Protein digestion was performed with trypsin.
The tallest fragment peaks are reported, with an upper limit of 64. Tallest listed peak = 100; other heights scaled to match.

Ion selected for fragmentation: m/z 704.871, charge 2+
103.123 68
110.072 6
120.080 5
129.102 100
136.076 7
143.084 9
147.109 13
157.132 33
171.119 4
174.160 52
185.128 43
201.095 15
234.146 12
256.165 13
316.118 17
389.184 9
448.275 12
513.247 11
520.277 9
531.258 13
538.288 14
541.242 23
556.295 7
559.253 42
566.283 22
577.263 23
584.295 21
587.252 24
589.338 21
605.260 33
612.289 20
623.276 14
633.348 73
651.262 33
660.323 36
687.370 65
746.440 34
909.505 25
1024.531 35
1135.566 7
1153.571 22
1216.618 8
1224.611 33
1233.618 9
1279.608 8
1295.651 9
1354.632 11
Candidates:
1) LAAEDYIGQTISK - 99%
PTMs: none; Chemical formula: C62H101N15O22; Backbone bonds with an ion: 9 of 12; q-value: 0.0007; Precursor neutral mass: 1407.727 Da; Residues whose order the peaks leave open: G8-Q9, T10-I11, S12-K13
Fragment ions:
m/z 129.102: y1-H2O
m/z 136.076: imm Y
m/z 157.132: a2
m/z 185.128: b2
m/z 234.146: y2
m/z 256.165: b3
m/z 448.275: y4
m/z 633.348: y6
m/z 746.440: y7
m/z 909.505: y8
m/z 1024.531: y9
m/z 1135.566: y10-H2O
m/z 1153.571: y10
m/z 1224.611: y11
m/z 1295.651: y12